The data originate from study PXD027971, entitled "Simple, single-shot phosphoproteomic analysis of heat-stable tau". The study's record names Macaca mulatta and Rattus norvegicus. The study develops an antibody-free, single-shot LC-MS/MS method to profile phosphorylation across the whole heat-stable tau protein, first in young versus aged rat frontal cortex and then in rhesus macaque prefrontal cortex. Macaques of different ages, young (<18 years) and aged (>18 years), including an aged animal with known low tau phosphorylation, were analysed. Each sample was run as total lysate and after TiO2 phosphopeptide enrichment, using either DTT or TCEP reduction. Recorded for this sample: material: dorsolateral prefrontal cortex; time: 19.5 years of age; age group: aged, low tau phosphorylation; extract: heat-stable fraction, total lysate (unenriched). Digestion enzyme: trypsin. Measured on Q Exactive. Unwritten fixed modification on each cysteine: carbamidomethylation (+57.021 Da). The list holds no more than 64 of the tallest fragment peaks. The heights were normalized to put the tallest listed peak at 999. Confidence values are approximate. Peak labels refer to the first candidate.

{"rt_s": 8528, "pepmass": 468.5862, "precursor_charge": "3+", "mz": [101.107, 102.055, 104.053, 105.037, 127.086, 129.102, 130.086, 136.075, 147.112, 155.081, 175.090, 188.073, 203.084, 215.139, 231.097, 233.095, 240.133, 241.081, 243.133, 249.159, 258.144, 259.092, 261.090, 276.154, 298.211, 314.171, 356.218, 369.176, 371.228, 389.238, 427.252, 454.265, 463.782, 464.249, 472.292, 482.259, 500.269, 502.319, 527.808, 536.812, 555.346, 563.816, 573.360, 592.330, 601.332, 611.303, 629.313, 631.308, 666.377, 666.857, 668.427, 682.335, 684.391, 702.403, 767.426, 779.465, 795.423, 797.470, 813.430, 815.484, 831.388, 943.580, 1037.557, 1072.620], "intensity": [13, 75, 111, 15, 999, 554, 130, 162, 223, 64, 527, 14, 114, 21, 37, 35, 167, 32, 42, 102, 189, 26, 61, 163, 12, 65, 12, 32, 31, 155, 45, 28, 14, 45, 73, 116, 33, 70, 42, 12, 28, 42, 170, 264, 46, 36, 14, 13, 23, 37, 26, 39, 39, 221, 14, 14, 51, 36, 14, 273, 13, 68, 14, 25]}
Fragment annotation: 147.11 [y1 +K], 276.15 [y2 +E], 389.24 [y3 +L], 502.32 [y4 +L], 573.36 [y5 +A], 702.40 [y6 +E], 815.48 [y7 +L], 943.58 [y8 +K], 472.29 [y8++], 1072.62 [y9 +E], 536.81 [y9++], 601.33 [y10++ +E], 666.86 [y11++ +M], 203.08 [b2 +AM], 831.39 [b7], 129.10 [y1-H2O], 130.09 [y1-NH3], 258.14 [y2-H2O], 371.23 [y3-H2O], 555.35 [y5-H2O], 684.39 [y6-H2O], 797.47 [y7-H2O], 463.78 [y8-NH3++], 527.81 [y9-H2O++], 592.33 [y10-H2O++], 175.09 [a2], 215.14 [internal-LE-CO], 231.10 [internal-EE-CO], 233.10 [internal-ME-CO], 241.08 [internal-EE-H2O], 243.13 [internal-LE], 259.09 [internal-EE], 261.09 [internal-ME], 298.21 [internal-ALL], 314.17 [internal-LEA], 356.22 [internal-LLE], 427.25 [internal-LEAL], 500.27 [internal-EEKL], 101.11 [immonium K], 102.06 [immonium E], 104.05 [immonium M]
Candidates, best first:
1. AMEEKLEALLEK	almost certain
PTMs: none
Theoretical neutral mass: 1402.7378 Da
Matched intensity: 67%
Backbone bonds with an ion: 11 of 11
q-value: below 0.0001
Residues the ladder does not order: none